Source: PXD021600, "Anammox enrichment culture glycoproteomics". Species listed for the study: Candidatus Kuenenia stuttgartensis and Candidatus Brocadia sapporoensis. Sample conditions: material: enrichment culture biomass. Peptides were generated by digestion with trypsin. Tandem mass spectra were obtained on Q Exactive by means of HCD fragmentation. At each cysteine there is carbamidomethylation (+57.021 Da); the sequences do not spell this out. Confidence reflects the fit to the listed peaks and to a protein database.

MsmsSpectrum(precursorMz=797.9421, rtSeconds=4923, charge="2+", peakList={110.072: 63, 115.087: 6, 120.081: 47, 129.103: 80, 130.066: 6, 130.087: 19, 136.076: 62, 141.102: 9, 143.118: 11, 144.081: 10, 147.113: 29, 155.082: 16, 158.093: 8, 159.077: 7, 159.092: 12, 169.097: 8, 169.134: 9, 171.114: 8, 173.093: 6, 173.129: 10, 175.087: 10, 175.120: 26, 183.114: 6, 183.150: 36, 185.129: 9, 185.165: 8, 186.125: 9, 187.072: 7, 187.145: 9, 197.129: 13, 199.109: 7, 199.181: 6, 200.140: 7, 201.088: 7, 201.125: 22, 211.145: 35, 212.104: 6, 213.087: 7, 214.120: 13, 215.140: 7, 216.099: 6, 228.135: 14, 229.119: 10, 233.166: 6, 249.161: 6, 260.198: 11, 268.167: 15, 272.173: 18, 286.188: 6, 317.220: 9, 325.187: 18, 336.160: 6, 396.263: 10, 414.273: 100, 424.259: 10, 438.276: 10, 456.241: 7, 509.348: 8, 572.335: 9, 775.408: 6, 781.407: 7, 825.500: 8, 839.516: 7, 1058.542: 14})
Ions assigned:
147.11 → y1+
260.20 → y2+
317.22 → y3+
414.27 → y4+
1058.54 → y10+
211.15 → b2+
438.28 → b4+
129.10 → y1-H2O+
130.09 → y1-NH3+
396.26 → y4-H2O+
183.15 → a2+
268.17 → internal PGL
325.19 → internal PLN
424.26 → internal PLNV
ID: LPLNVSAEELDPGLK [near certain]
Monoisotopic mass: 1593.8614 Da; Precursor mass error: +5.2 ppm; Cleavages seen: 7 of 14